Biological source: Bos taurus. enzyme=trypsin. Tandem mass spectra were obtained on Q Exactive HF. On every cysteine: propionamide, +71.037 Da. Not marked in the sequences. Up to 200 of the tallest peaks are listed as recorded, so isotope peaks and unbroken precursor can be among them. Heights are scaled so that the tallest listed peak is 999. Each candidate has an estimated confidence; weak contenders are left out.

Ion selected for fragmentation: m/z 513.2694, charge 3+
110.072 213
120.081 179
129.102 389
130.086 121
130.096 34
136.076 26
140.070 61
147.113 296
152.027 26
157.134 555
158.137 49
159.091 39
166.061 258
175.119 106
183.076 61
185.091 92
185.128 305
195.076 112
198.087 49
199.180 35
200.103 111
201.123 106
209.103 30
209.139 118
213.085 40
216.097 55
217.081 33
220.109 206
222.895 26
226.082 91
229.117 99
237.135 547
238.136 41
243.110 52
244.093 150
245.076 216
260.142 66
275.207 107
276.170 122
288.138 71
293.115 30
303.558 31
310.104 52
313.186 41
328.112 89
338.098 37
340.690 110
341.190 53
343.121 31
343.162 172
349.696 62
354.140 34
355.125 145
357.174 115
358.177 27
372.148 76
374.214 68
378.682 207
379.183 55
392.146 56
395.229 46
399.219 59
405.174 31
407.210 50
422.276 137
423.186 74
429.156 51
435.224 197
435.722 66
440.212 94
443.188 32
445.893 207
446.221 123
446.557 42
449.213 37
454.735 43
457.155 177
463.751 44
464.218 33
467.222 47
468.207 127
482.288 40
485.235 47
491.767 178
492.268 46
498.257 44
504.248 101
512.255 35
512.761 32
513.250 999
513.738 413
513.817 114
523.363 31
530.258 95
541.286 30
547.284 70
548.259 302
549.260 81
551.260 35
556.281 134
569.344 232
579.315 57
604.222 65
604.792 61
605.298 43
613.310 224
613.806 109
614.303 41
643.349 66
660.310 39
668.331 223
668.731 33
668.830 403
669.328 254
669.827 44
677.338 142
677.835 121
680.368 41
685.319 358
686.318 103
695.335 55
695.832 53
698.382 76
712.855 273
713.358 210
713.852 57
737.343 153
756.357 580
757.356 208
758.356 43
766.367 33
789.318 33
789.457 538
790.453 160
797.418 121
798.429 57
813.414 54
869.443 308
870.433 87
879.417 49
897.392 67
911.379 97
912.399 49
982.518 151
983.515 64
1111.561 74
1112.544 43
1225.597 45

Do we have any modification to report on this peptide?
No modifications to list.

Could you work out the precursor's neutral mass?
From (m/z − 1.00728) × 3 we get 1536.786 Da.

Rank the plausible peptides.
LAQNELIAHCQAR (99%)

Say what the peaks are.
175.119 y1
374.214 y3
548.259 y4
685.319 y5
343.162 y5 2+
756.357 y6
378.682 y6 2+
869.443 y7
435.224 y7 2+
982.518 y8
491.767 y8 2+
1111.561 y9
613.310 y10 2+
677.338 y11 2+
712.855 y12 2+
185.128 b2
313.186 b3
547.284 y9-H2O 2+
604.792 y10-NH3 2+
668.331 y11-H2O 2+
668.830 y11-NH3 2+
157.134 a2
354.140 int QNE-H2O
357.174 int NEL
372.148 int QNE
443.188 int AQNE
485.235 int QNEL
110.072 immonium H
158.137 a2 isotope
358.177 int NEL isotope
379.183 y6 2+ isotope
435.722 y7 2+ isotope
492.268 y8 2+ isotope
549.260 y4 isotope
605.298 y10-NH3 2+ isotope
613.806 y10 2+ isotope
614.303 y10 2+ 2nd isotope
669.328 y11-NH3 2+ isotope
669.827 y11-NH3 2+ 2nd isotope
677.835 y11 2+ isotope
686.318 y5 isotope
713.358 y12 2+ isotope
757.356 y6 isotope
758.356 y6 2nd isotope
983.515 y8 isotope

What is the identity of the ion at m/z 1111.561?
m/z 1111.561 corresponds to y9, i.e. the last 9 residues (ELIAHCQAR), charge 1+.